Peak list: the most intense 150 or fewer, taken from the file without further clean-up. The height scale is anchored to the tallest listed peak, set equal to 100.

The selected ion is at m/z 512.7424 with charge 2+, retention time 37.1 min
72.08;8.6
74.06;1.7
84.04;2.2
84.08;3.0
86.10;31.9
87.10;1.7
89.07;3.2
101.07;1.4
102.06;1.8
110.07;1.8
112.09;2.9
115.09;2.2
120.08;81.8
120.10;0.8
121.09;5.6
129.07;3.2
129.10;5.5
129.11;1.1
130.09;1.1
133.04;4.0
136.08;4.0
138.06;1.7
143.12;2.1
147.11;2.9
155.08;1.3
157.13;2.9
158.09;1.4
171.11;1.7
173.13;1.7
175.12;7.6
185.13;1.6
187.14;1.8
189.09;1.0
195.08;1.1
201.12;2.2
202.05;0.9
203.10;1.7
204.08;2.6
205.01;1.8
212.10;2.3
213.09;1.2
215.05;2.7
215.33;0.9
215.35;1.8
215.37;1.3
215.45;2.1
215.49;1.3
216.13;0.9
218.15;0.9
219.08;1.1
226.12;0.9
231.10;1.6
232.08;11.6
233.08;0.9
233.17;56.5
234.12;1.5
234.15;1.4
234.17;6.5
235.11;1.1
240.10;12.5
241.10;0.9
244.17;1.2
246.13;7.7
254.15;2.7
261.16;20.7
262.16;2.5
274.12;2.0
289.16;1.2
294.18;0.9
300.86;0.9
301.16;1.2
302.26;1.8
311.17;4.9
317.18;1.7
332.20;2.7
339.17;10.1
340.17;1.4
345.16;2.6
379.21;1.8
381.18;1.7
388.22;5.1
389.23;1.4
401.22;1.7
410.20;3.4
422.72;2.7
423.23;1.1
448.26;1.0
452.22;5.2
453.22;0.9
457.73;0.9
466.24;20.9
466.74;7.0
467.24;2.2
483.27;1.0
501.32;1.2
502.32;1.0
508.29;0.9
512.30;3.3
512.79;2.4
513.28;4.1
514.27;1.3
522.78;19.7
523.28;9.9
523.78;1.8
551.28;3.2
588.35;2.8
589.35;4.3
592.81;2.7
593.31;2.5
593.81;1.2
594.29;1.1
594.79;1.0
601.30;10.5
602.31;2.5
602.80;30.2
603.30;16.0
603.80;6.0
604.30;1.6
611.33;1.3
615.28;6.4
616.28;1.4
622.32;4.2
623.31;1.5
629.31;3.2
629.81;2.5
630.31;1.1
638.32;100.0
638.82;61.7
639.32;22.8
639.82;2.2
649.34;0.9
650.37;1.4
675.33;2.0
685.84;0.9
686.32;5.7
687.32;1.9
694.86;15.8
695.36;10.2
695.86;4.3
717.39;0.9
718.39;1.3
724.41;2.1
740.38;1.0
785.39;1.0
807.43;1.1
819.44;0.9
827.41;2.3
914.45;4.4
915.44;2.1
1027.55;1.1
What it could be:
  (pyro)-QQVAYAM(ox)SK, 90%
Modifications: cyclisation to pyroglutamate on the N-terminus and oxidation on M7 | Intensity explained: 11% | Backbone bonds with an ion: 7 of 8 | Observed mass: 1023.470 Da | Residues whose order the peaks leave open: Q1-Q2
Ions assigned:
72.08	Imm-V
84.04	a1
84.08	Imm-K-NH3
101.07	Imm-Q
129.10	y1-H2O
130.09	y1-NH3
136.08	Imm-Y
147.11	y1
212.10	a2
216.13	y2-H2O
234.15	y2
240.10	b2
241.10	b2 iso1
311.17	a3
317.18	y3-CH4SO
339.17	b3
340.17	b3 iso1
381.18	y3
410.20	b4
452.22	y4
453.22	y4 iso1
615.28	y5
616.28	y5 iso1
622.32	y6-CH4SO
686.32	y6
687.32	y6 iso1
785.39	y7

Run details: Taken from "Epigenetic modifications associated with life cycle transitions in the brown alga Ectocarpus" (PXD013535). The sample originates from Ectocarpus siliculosus. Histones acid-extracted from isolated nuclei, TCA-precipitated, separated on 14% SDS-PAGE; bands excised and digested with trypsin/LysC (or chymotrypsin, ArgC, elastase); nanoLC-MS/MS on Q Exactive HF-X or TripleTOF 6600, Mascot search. Conditions of this sample: strain: Ec32; material: histones from isolated nuclei; extract: acid-extracted histones, SDS-PAGE gel band, protease digest. Enzyme: trypsin. Instrument used: Q Exactive HF-X. Fragmentation used: HCD.